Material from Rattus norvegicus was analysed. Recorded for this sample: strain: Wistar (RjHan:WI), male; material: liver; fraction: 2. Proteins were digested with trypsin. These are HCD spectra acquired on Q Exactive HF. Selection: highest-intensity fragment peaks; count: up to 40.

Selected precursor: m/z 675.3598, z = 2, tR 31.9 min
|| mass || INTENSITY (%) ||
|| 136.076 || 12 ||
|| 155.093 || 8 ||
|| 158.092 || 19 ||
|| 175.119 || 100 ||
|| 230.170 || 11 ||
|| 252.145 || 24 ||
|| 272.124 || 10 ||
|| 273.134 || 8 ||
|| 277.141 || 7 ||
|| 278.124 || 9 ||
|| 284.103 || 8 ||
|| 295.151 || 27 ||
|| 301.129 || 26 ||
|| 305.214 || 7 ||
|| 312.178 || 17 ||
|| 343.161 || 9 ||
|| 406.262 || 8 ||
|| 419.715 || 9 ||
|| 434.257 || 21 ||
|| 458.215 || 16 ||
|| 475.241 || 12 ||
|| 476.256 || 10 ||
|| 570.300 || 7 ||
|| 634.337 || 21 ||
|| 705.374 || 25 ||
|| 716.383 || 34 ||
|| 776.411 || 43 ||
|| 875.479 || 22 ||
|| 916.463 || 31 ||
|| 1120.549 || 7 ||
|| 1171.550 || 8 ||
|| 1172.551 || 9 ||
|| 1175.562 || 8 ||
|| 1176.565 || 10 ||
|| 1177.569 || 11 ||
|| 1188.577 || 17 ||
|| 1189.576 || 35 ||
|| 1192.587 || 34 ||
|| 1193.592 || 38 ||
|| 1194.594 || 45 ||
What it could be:
- (+304.21)-EAEAAVYHR - 99%
PTMs: a TMTpro tag on the N-terminus | Chemical formula: C53[13C]7H93N15[15N]2O18 | Monoisotopic mass: 1348.7060 Da | Mass error: -0.7 ppm | Intensity explained: 60% | Bonds covered: 7 of 8 | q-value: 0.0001
Matched peaks: 136.076 imm Y; 158.092 y1-NH3; 175.119 y1; 272.124 internal AEA; 273.134 internal YH-CO; 295.151 y2-NH3; 301.129 internal YH; 305.214 cleaved tag; 312.178 y2; 343.161 internal AEAA; 406.262 a1; 434.257 b1; 458.215 y3-NH3; 475.241 y3; 634.337 b3; 705.374 b4; 716.383 y6; 776.411 b5; 875.479 b6; 916.463 y8